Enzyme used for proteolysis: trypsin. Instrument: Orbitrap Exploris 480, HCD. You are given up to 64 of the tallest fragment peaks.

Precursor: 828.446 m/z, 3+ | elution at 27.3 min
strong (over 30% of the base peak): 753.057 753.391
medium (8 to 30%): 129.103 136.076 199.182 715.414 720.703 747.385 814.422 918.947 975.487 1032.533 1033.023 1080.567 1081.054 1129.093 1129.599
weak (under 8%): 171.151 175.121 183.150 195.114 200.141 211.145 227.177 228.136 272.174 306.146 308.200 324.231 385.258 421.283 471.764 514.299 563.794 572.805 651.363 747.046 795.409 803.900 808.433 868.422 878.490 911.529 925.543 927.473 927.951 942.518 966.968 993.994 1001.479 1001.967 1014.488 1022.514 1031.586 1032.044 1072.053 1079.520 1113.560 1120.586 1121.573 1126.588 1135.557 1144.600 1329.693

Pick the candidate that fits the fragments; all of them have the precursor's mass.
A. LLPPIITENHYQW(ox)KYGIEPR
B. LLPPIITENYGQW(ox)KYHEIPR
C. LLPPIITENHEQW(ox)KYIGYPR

B, peptide LLPPIITENYGQW(ox)KYHEIPR. The matched b and y ions number 12 for A, 20 for B and 11 for C.

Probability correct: 90%
Fragment assignments: 753.391 y18+++ isotope; 753.057 y18+++; 1129.599 y18++ isotope; 975.487 y15++; 814.422 y6; 1080.567 y17++; 918.947 y14++; 1129.093 y18++; 136.076 imm. Y; 199.182 a2; 720.703 y17+++; 651.363 y5; 563.794 y8-H2O++; 227.177 b2; 1126.588 y8-H2O; 421.283 b4; 1032.044 y16++; 272.174 y2; 803.900 y12++; 385.258 y3; 308.200 int(LPP); 572.805 y8++; 514.299 y4; 1120.586 y18-NH3++; 942.518 y7; 1329.693 y10; 1072.053 y17-NH3++; 324.231 b3; 1144.600 y8; 868.422 y13++; 966.968 y15-NH3++; 471.764 y7++; 175.121 y1